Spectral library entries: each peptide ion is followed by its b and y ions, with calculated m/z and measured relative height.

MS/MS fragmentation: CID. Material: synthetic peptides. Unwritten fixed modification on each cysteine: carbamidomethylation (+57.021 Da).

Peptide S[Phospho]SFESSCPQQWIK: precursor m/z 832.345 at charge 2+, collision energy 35
255.038 1 b2
260.197 9 y2
402.106 17 b3
446.276 31 y3
480.242 3 y7²⁺
531.149 18 b4
574.335 18 y4
618.181 5 b5
631.795 11 y10²⁺
702.393 3 y5
705.213 16 b6
748.846 13 y12²⁺
799.446 100 y6
865.243 6 b7
959.477 43 y7
1046.509 37 y8
1090.355 3 b9
1133.541 55 y9
1218.413 14 b10
1262.583 25 y10
1404.493 12 b11
1517.577 19 b12

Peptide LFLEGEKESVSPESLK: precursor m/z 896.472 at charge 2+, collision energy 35
260.197 2 y2
261.160 4 b2
347.229 19 y3
374.244 6 b3
476.271 3 y4
503.286 8 b4
552.301 3 y10²⁺
560.308 4 b5
573.324 61 y5
616.822 3 y11²⁺
645.333 17 y12²⁺
658.840 2 b12²⁺
660.356 82 y6
689.350 14 b6
709.854 26 y13²⁺
723.362 3 b13²⁺
759.425 25 y7
766.878 100 b14²⁺
817.445 8 b7
823.420 4 b15²⁺
839.930 32 y15²⁺
846.457 63 y8
946.488 28 b8
975.499 70 y9
1033.520 15 b9
1103.594 58 y10
1132.589 38 b10
1219.620 42 b11
1232.637 14 y11
1289.658 70 y12
1316.673 2 b12
1418.701 19 y13
1445.716 19 b13
1531.785 11 y14
1532.748 12 b14
1645.832 10 b15

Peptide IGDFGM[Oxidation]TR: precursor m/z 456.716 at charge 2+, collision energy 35
171.113 26 b2
175.119 6 y1
276.167 11 y2
286.140 54 b3
314.150 4 y5²⁺
371.663 28 y6²⁺
400.174 9 y7²⁺
423.202 14 y3
433.208 25 b4
480.223 100 y4
490.230 4 b5
627.292 72 y5
637.265 7 b6
738.313 3 b7
742.319 81 y6
799.340 84 y7

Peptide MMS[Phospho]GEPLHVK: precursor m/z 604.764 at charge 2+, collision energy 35
246.181 9 y2
263.088 22 b2
297.192 3 y5²⁺
361.713 10 y6²⁺
383.240 11 y3
390.224 3 y7²⁺
430.087 12 b3
473.723 19 y8²⁺
487.108 3 b4
496.324 4 y4
531.711 6 b9²⁺
539.244 13 y9²⁺
593.377 100 y5
616.151 14 b5
722.420 4 y6
779.441 25 y7
826.287 6 b7
946.439 18 y8
963.346 7 b8
1062.415 7 b9
1077.480 2 y9

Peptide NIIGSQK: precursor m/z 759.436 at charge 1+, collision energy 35
228.134 5 b2
275.171 9 y2
341.218 18 b3
362.203 17 y3
398.240 7 b4
419.225 58 y4
485.272 9 b5
532.309 100 y5
613.330 14 b6
645.393 10 y6

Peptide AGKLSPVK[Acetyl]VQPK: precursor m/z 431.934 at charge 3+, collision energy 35
129.066 3 b2
185.626 3 b4²⁺
236.150 3 y4²⁺
244.166 15 y2
257.161 7 b3
277.668 15 b6²⁺
321.203 20 y5²⁺
327.203 24 b7²⁺
370.245 2 b4
372.224 15 y3
412.255 100 b8²⁺
419.263 18 y7²⁺
457.277 12 b5
461.790 13 b9²⁺
462.779 5 y8²⁺
471.293 91 y4
519.321 2 y9²⁺
525.819 21 b10²⁺
554.330 7 b6
574.345 2 b11²⁺
583.369 4 y10²⁺
611.880 5 y11²⁺
641.398 59 y5
653.398 11 b7
740.466 2 y6
823.504 4 b8

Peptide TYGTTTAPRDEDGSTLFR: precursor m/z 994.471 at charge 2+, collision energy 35
322.140 1 b3
435.271 1 y3
536.319 1 y4
623.351 1 y5
625.283 1 b6
646.815 3 y11²⁺
680.373 100 y6
682.334 7 y12²⁺
732.857 3 y13²⁺
777.339 2 b15²⁺
783.381 2 y14²⁺
795.400 8 y7
833.905 2 y15²⁺
862.416 7 y16²⁺
907.416 5 b17²⁺
924.442 21 y8
943.948 2 y17²⁺
949.474 4 b9
1039.469 5 y9
1064.501 19 b10
1193.543 8 b11
1292.623 2 y11
1308.570 92 b12
1365.592 1 b13
1452.624 1 b14
1553.671 1 b15
1666.755 2 b16
1813.824 5 b17

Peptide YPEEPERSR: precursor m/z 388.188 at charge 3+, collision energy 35
209.630 1 y3²⁺
261.123 6 b2
262.151 2 y2
322.677 22 y5²⁺
451.720 66 y7²⁺
500.246 100 y8²⁺
519.209 2 b4

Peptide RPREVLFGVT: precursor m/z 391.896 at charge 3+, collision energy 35
120.066 4 y1
449.767 2 b7²⁺
478.277 5 b8²⁺
527.811 100 b9²⁺

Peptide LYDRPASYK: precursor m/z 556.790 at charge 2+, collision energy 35
277.155 5 b2
310.176 7 y2
361.203 16 y6²⁺
392.182 9 b3
397.208 4 y3
402.206 2 b7²⁺
418.717 3 y7²⁺
468.245 2 y4
483.738 5 b8²⁺
500.248 12 y8²⁺
548.283 100 b4
565.298 5 y5
645.336 2 b5
716.373 7 b6
721.399 17 y6
803.405 15 b7
836.426 19 y7
966.468 27 b8
999.489 3 y8